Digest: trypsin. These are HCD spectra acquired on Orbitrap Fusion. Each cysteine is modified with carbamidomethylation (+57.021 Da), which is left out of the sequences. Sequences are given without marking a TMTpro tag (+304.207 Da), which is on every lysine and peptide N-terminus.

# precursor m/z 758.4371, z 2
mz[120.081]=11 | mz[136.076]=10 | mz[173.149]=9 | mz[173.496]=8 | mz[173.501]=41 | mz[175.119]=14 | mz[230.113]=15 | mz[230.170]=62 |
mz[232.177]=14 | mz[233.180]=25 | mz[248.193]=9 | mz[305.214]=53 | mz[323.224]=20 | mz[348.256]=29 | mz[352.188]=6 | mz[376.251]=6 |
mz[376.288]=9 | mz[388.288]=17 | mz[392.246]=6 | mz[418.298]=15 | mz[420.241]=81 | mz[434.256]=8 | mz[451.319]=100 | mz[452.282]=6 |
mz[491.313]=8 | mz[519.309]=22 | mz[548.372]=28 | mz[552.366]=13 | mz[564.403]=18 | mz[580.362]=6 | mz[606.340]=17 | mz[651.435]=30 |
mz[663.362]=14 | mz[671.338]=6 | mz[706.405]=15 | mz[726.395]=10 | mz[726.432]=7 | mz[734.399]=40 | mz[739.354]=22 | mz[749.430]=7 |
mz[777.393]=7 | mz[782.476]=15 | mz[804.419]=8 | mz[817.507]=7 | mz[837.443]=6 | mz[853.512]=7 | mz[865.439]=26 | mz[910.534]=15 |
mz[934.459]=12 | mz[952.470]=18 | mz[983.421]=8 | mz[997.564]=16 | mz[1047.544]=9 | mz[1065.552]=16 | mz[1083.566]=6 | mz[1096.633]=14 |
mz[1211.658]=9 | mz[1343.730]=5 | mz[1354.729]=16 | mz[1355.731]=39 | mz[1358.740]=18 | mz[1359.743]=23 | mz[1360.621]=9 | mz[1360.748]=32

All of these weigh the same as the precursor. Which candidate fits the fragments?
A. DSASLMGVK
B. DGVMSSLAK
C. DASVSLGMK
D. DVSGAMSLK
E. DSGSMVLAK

Answer: D
The b and y ions that match come to 4 for A, 4 for B, 4 for C, 16 for D and 4 for E.

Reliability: confident
Marked peaks: 451.319 -> y1, 420.241 -> b1, 305.214 -> cleaved tag, 734.399 -> b5, 651.435 -> y3, 865.439 -> b6, 519.309 -> b2, 952.470 -> b7, 564.403 -> y2, 606.340 -> b3, 1065.552 -> b8, 997.564 -> y7, 782.476 -> y4, 706.405 -> a5, 910.534 -> y6, 663.362 -> b4, 1096.633 -> y8, 934.459 -> b7-H2O, 1047.544 -> b8-H2O, 491.313 -> a2, 853.512 -> y5, 749.430 -> p-H2O^2, 837.443 -> a6, 392.246 -> a1